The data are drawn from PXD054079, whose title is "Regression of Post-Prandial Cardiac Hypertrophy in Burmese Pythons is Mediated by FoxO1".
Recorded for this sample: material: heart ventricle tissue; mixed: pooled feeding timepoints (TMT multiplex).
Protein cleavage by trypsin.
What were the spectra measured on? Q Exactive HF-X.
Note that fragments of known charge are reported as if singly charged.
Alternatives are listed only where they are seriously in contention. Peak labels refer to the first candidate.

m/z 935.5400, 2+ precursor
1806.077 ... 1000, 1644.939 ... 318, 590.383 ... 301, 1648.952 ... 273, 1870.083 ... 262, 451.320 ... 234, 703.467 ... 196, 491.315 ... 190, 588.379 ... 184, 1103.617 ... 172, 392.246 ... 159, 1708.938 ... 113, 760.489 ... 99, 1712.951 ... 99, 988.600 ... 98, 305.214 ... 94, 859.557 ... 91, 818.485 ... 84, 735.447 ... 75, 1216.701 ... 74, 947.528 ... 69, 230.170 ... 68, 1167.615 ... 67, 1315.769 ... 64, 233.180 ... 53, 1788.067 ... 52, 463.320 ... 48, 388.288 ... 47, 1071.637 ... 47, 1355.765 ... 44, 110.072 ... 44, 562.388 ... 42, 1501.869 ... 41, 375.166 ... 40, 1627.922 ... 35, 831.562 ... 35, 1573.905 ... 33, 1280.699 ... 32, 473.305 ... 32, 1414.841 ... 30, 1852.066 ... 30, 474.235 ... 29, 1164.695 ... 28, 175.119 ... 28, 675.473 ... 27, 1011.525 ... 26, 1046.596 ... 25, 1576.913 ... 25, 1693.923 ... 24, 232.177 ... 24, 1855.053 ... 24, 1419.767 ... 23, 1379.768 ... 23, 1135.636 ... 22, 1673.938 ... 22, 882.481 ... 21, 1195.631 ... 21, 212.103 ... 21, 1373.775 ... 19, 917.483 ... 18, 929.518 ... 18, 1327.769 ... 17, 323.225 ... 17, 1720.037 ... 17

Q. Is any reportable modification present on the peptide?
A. Yes. To be listed: a TMTpro tag on the N-terminus, oxidation on M8 and a TMTpro tag on K11.

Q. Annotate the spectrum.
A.
451.320  y1 +K(tmtpro)
588.379  y2 +H
735.447  y3 +F
882.481  y4 +M(ox)
1011.525  y5 +E
1167.615  y7 +GV
1280.699  y8 +I
1379.768  y9 +V
392.246  b1 +(tmtpro)-S
491.315  b2 +V
590.383  b3 +V
703.467  b4 +I
760.489  b5 +G
859.557  b6 +V
988.600  b7 +E
1135.636  b8 +M(ox)
1419.767  b10 +FH
818.485  y4-CH4SO
947.528  y5-CH4SO
1046.596  y6-CH4SO
1103.617  y7-CH4SO
1216.701  y8-CH4SO
1315.769  y9-CH4SO
1414.841  y10-CH4SO
473.305  b2-H2O
1071.637  b8-CH4SO
1355.765  b10-CH4SO
463.320  a2
562.388  a3
675.473  a4
831.562  a6
1870.083  prec
110.072  Imm-H
305.214  tag ion

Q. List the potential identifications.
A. (tmtpro)-SVVIGVEM(ox)FHK(tmtpro) 99%

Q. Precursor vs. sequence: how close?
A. Theory gives m/z 935.5412; the error is then -1.3 ppm.

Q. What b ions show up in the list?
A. b1, b2, b3, b4, b5, b6, b7, b8 and b10.

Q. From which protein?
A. Elongation factor Tu (TUFM, A0A9F2NV72), residues 309 to 319.

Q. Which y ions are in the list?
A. y1, y2, y3, y4, y5, y7, y8 and y9.